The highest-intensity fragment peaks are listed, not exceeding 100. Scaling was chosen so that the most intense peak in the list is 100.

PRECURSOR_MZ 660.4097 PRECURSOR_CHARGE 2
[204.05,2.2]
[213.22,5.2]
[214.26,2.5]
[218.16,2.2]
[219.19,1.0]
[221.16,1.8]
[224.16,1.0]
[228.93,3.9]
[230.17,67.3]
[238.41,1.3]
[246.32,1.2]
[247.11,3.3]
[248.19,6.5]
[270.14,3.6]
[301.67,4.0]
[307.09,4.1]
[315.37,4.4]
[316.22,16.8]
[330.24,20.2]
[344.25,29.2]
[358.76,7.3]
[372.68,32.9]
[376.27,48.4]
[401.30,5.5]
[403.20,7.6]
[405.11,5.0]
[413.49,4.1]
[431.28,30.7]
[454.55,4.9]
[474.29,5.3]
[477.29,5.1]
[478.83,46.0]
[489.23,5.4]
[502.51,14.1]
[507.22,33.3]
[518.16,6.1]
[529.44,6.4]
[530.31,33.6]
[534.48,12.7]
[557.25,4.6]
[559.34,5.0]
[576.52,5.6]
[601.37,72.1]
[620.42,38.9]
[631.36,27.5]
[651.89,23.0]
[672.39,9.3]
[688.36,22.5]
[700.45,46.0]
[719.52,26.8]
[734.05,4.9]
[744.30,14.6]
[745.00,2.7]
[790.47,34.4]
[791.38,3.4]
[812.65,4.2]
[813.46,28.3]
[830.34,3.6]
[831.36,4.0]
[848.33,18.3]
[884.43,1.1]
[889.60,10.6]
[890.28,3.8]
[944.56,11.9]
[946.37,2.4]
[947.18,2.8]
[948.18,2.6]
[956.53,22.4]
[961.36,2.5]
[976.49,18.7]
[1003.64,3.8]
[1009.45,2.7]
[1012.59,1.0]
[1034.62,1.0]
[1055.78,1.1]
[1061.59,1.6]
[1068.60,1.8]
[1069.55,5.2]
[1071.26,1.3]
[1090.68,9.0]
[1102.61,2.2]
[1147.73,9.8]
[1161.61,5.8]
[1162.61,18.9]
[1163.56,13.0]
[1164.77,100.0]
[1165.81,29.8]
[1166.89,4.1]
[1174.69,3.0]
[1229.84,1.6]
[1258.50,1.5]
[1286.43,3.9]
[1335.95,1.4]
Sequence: [+229.1629]-NSVAVLMK[+229.1629] [secure, 99%]
PTMs: a TMT 6/10/11-plex tag on the N-terminus and a TMT 6/10/11-plex tag on K8
Molecular formula: C53[13C]8H108N12[15N]2O15S
Mass error: +0.0 ppm
Bond coverage: 7 of 7
Protein match: Unconventional myosin-Ia (Myo1a, O88329)
Protein positions: 569-576
Observed mass: 1318.805 Da
Order taken from the database: none
Annotated peaks: 316.22 (a1), 344.25 (b1), 376.27 (y1), 403.20 (a2), 431.28 (b2), 507.22 (y2), 530.31 (b3), 601.37 (b4), 620.42 (y3), 672.39 (a5), 700.45 (b5), 719.52 (y4), 790.47 (y5), 791.38 (y5 isotope), 813.46 (b6), 889.60 (y6), 944.56 (b7), 976.49 (y7)

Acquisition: organism=Mus musculus. Protease for the digest: trypsin. The experiment used Orbitrap Eclipse as its mass spectrometer. Expect fragment mass errors of up to 0.5 m/z.